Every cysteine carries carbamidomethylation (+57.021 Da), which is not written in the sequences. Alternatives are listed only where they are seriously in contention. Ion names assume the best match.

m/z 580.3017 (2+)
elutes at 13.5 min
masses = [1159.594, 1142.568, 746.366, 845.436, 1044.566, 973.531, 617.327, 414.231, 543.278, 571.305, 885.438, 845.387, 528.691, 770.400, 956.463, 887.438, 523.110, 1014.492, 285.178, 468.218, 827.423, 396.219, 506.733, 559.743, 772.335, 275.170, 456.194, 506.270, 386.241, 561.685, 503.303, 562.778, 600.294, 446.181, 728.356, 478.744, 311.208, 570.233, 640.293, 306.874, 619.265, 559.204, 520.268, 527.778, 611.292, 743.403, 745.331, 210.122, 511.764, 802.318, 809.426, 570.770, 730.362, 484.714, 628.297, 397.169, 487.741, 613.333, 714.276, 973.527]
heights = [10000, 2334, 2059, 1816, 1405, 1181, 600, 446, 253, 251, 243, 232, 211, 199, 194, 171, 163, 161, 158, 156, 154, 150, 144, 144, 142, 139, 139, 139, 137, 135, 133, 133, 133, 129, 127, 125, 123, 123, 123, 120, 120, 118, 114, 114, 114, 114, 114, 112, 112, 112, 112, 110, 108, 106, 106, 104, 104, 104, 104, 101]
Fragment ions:
mz,ion
1159.594,precursor+
746.366,y7+
845.436,y8+
1044.566,y10+
973.531,y9+
617.327,y6+
414.231,b4+
543.278,b5+
571.305,precursor-H2O++
885.438,b8+
956.463,b9+
827.423,y8-H2O+
396.219,b4-H2O+
772.335,b7+
275.170,y3+
386.241,a4+
600.294,y6-NH3+
728.356,y7-H2O+
478.744,b9++
640.293,b6-H2O+
Possible identities:
- DAKVEDNIAGK (0.99)
Modifications: none
Molecular formula: C48H82N14O19
Mass error: +0.7 ppm
Explained intensity: 73%
Backbone bonds with an ion: 8 of 10
From protein: Catalase-peroxidase (katG, O31066)
Neutral mass: 1158.589 Da

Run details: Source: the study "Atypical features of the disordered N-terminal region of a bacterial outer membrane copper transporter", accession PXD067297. The sample analysed here came from Caulobacter vibrioides NA1000. Sample conditions: strain: NA1000; medium: PYE. Enzyme: trypsin. Measurements were performed with timsTOF Pro as the instrument.